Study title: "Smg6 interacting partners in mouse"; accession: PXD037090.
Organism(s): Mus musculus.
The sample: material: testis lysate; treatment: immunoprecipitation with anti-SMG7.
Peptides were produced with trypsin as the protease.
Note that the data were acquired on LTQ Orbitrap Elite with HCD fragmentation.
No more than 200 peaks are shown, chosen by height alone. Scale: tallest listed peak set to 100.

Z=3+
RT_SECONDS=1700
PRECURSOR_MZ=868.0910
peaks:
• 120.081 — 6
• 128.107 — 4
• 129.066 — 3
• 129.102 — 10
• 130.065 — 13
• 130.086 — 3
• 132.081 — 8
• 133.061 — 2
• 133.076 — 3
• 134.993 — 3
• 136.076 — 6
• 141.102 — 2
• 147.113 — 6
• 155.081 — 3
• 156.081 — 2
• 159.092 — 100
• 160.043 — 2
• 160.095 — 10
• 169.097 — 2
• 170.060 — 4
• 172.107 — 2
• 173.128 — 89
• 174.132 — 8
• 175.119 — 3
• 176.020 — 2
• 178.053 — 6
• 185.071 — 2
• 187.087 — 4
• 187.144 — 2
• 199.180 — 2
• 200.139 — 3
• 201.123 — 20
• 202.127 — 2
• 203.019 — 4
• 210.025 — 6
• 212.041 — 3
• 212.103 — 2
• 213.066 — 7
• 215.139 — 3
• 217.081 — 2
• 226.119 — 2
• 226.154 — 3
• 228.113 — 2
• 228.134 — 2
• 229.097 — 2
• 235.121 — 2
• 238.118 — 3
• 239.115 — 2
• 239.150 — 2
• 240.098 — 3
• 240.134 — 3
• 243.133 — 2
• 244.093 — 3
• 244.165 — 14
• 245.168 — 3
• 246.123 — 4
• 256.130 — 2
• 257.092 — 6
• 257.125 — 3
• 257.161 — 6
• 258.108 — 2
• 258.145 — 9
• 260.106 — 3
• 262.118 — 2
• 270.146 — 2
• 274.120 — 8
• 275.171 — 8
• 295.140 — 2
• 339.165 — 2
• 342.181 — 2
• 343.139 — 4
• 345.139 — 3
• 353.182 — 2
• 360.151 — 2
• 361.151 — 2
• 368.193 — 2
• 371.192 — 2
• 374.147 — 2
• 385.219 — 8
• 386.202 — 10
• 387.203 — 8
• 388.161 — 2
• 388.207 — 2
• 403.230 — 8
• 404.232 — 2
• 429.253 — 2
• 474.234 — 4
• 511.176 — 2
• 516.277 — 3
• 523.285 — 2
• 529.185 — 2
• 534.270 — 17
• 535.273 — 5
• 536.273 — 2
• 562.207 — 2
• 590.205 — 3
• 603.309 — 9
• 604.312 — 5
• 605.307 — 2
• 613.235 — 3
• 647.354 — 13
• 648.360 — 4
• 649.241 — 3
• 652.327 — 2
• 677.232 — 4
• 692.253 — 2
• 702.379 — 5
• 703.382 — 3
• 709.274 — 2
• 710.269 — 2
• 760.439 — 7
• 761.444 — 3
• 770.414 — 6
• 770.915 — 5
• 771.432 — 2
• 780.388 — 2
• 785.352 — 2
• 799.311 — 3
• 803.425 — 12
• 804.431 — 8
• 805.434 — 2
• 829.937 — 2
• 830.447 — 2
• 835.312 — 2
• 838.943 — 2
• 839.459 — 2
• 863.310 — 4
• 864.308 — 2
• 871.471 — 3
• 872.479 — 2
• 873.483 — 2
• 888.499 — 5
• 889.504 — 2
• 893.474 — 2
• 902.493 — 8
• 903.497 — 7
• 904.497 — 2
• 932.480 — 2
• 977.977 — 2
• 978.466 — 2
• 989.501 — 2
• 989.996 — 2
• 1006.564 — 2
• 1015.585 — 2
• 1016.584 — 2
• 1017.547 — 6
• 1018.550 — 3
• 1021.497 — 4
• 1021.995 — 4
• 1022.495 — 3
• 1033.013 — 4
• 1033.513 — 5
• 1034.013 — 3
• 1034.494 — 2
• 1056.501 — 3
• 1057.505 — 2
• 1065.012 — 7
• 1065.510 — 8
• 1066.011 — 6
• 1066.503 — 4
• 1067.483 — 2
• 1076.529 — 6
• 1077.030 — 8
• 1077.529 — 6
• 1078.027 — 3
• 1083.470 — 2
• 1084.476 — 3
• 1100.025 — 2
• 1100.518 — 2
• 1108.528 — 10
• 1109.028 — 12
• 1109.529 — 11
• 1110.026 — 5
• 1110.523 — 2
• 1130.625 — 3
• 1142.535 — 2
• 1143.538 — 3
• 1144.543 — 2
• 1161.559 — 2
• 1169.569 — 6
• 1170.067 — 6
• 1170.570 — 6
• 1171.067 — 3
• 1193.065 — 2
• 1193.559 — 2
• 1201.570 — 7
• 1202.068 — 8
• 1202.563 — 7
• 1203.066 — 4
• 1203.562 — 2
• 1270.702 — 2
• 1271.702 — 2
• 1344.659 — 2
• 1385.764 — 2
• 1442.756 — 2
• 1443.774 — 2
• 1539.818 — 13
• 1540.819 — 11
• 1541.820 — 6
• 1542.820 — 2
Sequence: SIWSSSM(+15.99)MHPGPSALEQLLMQQK (low) or SIWSSSMM(+15.99)HPGPSALEQLLMQQK (low)
Species: Mus musculus
Labelled peaks, taking the likeliest candidate: 129.102 is y1-H2O, 130.086 is y1-NH3, 147.113 is y1, 155.081 is int(PG), 159.092 is imm(W), 160.095 is imm(W) iso1, 173.128 is a2, 174.132 is a2 iso1, 201.123 is b2, 202.127 is b2 iso1, 215.139 is int(LE-CO), 235.121 is int(HP), 238.118 is int(PSA-H2O), 240.098 is int(EQ-H2O), 243.133 is int(LE), 246.123 is int(WS-CO), 256.130 is int(PSA), 257.125 is int(QQ), 257.161 is y2-H2O, 258.108 is int(EQ), 258.145 is y2-NH3, 260.106 is int(MQ), 274.120 is int(WS), 275.171 is y2, 339.165 is int(PGPS), 343.139 is int(WSS-H2O), 353.182 is int(LEQ-H2O), 361.151 is int(WSS), 371.192 is int(LEQ), 385.219 is y3-H2O, 386.202 is y3-NH3, 387.203 is int(IWS), 388.207 is int(IWS) iso1, 403.230 is y3, 404.232 is y3 iso1, 474.234 is b4, 523.285 is int(PGPSAL), 534.270 is y4, 535.273 is y4 iso1, 536.273 is y4 iso2, 647.354 is y5, 648.360 is y5 iso1, 760.439 is y6, 761.444 is y6 iso1, 770.414 is y14²⁺, 770.915 is y14²⁺ iso1, 829.937 is y15-H2O²⁺, 838.943 is y15²⁺, 871.471 is y7-NH3, 872.479 is y7-NH3 iso1, 873.483 is y7-NH3 iso2, 888.499 is y7, 889.504 is y7 iso1, 977.977 is y17²⁺, 989.501 is y18-CH4SO²⁺, 989.996 is y18-CH4SO²⁺ iso1, 1017.547 is y8, 1018.550 is y8 iso1, 1021.497 is y18²⁺, 1021.995 is y18²⁺ iso1, 1022.495 is y18²⁺ iso2, 1033.013 is y19-CH4SO²⁺, 1033.513 is y19-CH4SO²⁺ iso1, 1034.013 is y19-CH4SO²⁺ iso2, 1056.501 is y19-NH3²⁺, 1065.012 is y19²⁺, 1065.510 is y19²⁺ iso1, 1066.011 is y19²⁺ iso2, 1066.503 is y19²⁺ iso3, 1076.529 is y20-CH4SO²⁺, 1077.030 is y20-CH4SO²⁺ iso1, 1077.529 is y20-CH4SO²⁺ iso2, 1078.027 is y20-CH4SO²⁺ iso3, 1100.025 is y20-NH3²⁺, 1100.518 is y20-NH3²⁺ iso1, 1108.528 is y20²⁺, 1109.028 is y20²⁺ iso1, 1109.529 is y20²⁺ iso2, 1110.026 is y20²⁺ iso3, 1130.625 is y9, 1169.569 is y21-CH4SO²⁺, 1170.067 is y21-CH4SO²⁺ iso1, 1170.570 is y21-CH4SO²⁺ iso2, 1171.067 is y21-CH4SO²⁺ iso3, 1193.065 is y21-NH3²⁺, 1193.559 is y21-NH3²⁺ iso1, 1201.570 is y21²⁺, 1202.068 is y21²⁺ iso1, 1202.563 is y21²⁺ iso2, 1203.066 is y21²⁺ iso3, 1442.756 is y13, 1539.818 is y14, 1540.819 is y14 iso1, 1541.820 is y14 iso2, 1542.820 is y14 iso3